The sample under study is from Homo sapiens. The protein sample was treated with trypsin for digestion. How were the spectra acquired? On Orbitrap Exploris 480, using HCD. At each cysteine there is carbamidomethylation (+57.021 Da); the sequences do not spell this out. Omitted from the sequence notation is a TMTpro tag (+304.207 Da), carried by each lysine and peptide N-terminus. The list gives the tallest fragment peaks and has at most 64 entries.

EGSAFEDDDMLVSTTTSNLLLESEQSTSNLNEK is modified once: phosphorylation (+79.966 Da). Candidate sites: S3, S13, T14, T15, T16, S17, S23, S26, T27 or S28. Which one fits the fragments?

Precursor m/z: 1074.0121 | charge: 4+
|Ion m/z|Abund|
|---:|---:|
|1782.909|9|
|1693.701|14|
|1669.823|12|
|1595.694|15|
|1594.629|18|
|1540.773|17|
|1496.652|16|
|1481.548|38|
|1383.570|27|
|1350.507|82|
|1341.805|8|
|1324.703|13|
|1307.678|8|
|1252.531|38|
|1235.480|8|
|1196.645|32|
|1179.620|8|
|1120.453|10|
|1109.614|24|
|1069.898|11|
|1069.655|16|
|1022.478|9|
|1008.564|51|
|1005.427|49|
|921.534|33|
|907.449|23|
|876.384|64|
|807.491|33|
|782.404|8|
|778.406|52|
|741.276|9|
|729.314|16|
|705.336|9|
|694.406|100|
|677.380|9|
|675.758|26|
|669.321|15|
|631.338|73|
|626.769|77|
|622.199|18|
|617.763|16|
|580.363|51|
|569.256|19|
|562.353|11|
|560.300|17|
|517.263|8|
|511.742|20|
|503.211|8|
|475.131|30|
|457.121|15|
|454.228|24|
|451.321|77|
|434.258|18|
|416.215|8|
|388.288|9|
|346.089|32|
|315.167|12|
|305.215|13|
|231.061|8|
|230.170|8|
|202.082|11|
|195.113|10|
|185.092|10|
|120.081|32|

S3 is the modified position, so the peptide reads EGS[Phospho]AFEDDDMLVSTTTSNLLLESEQSTSNLNEK. b5 at 876.384, b6 at 1005.427 and b9 at 1350.507 can be explained by S3 but not by S13. ion(s): b5 at 876.384, b6 at 1005.427 and b9 at 1350.507 | fits: S3 | does not fit: T14. Fits S3, not T15: b5 at 876.384, b6 at 1005.427 and b9 at 1350.507.

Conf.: 99%
Identified fragments: [(120.081, "immonium F"), (202.082, "internal SN"), (231.061, "internal DD"), (305.215, "intact tag"), (315.167, "internal SNL"), (346.089, "internal DDD"), (416.215, "internal TSNL"), (434.258, "b1"), (451.321, "y1"), (475.131, "internal EDDD"), (560.300, "b3-H3PO4"), (562.353, "y2-H2O"), (580.363, "y2"), (631.338, "b4-H3PO4"), (677.380, "y3-NH3"), (694.406, "y3"), (729.314, "b4"), (778.406, "b5-H3PO4"), (807.491, "y4"), (876.384, "b5"), (907.449, "b6-H3PO4"), (921.534, "y5"), (1005.427, "b6"), (1008.564, "y6"), (1022.478, "b7-H3PO4"), (1109.614, "y7"), (1120.453, "b7"), (1179.620, "y8-NH3"), (1196.645, "y8"), (1235.480, "b8"), (1252.531, "b9-H3PO4"), (1307.678, "y9-NH3"), (1324.703, "y9"), (1350.507, "b9"), (1383.570, "b10-H3PO4"), (1481.548, "b10"), (1496.652, "b11-H3PO4"), (1540.773, "y11"), (1594.629, "b11"), (1669.823, "y12"), (1693.701, "b12"), (1782.909, "y13")]